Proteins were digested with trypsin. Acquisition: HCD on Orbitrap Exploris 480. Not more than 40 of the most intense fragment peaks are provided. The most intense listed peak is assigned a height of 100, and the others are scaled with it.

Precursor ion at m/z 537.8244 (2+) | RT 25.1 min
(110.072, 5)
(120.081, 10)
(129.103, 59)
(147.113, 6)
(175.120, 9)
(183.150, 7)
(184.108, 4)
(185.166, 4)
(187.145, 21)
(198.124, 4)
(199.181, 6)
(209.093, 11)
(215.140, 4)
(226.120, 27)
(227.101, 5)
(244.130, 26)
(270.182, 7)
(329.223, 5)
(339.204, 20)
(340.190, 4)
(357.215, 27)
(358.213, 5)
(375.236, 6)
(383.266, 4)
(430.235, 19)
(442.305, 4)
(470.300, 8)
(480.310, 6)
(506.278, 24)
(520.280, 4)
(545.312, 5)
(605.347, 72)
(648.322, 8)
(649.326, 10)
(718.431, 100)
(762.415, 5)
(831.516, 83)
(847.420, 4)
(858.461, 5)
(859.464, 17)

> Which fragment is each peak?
{"y1 +R": 175.120, "y3 +SI": 375.236, "y4 +M": 506.278, "y5 +V": 605.347, "y6 +I": 718.431, "y7 +L": 831.516, "y8++ +K": 480.310, "b2 +DK": 244.130, "b3 +L": 357.215, "b4 +I": 470.300, "y3-NH3": 358.213, "b2-H2O": 226.120, "b2-NH3": 227.101, "b3-H2O": 339.204, "b3-NH3": 340.190, "a3": 329.223, "a4": 442.305}

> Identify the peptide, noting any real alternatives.
DKLIVMSIR
Assignment confidence: 0.99
Competing matches: none